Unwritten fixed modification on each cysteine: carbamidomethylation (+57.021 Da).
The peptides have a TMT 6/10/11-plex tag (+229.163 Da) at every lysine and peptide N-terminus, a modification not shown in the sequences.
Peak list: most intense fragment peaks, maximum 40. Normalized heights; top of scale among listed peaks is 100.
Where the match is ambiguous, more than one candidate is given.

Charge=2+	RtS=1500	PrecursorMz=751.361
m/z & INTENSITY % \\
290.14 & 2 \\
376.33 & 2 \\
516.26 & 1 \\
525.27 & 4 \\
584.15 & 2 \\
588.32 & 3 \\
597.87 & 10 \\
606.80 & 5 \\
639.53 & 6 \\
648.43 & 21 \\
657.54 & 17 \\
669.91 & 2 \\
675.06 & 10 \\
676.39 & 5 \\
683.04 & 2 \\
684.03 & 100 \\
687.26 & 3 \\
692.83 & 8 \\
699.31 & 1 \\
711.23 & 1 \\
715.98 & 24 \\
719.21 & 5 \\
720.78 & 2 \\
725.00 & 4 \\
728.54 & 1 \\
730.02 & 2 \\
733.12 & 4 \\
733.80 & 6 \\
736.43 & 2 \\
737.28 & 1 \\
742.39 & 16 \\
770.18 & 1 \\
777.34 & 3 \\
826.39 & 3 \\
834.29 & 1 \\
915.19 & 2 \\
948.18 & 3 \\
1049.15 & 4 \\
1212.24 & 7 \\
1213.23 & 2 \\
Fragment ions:
mz,ion
725.00,y7
742.39,precursor-18(2+)
777.34,b5
948.18,b7
1049.15,b8
1212.24,b9
1213.23,b9 iso1
Ranked matches:
1. QCSATGNTYTAV (0.90)
Mods: only the fixed ones; Elemental formula: C59[13C]4H101N16[15N]O23S; Monoisotopic mass: 1500.7081 Da; Bonds covered: 4 of 11; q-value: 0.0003; Protein's organism: Homo sapiens

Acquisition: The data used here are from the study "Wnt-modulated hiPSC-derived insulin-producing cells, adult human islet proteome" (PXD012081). The biological source of the sample is Homo sapiens. The sample: run type: fraction series; material: hiPSC-derived pancreatic endocrine cells and adult pancreatic islets (mixed in TMT pool); extract: basic pH reversed-phase peptide fraction. The protease used was trypsin. Mass spectrometer Orbitrap Fusion, fragmentation CID. The fragment scans are low resolution (about ±0.5 m/z).